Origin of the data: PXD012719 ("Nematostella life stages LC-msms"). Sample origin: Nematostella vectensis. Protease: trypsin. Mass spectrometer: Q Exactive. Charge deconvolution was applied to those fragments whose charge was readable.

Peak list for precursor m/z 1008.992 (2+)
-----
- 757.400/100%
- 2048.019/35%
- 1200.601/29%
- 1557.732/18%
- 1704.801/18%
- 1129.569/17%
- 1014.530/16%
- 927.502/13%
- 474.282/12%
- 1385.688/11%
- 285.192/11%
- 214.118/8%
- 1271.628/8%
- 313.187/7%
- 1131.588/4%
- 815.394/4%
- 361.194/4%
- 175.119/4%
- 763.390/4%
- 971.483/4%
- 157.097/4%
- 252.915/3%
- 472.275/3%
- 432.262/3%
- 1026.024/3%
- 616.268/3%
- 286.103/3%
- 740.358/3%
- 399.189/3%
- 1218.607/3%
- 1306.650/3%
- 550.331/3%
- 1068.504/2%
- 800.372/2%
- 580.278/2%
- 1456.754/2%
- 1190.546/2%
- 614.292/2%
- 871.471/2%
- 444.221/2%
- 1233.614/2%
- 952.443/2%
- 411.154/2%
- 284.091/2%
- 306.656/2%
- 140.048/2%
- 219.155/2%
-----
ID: GVGVFGDNAADSGIPADIWR
Certainty: 99%
Calculated mass: 2015.9701 Da
Explained intensity: 72%
Cleavages seen: 14 of 19
Protein: Methionine--tRNA ligase, cytoplasmic (NEMVEDRAFT_v1g10320, A7SPM9)
Location: 337-356
Organism: Nematostella vectensis
Precursor neutral mass: 2015.969 Da
Order taken from the database: G1-V2, G6-D7, G13-I14, P15-D17
Assigned peaks: [(175.12, "y1"), (361.19, "y2"), (474.28, "y3"), (757.40, "y6"), (927.50, "y8"), (1014.53, "y9"), (1129.57, "y10"), (1200.60, "y11"), (1271.63, "y12"), (1385.69, "y13"), (1557.73, "y15"), (1704.80, "y16"), (157.10, "b2"), (214.12, "b3"), (313.19, "b4"), (971.48, "y19-H2O^2"), (614.29, "b7-H2O"), (285.19, "a4")]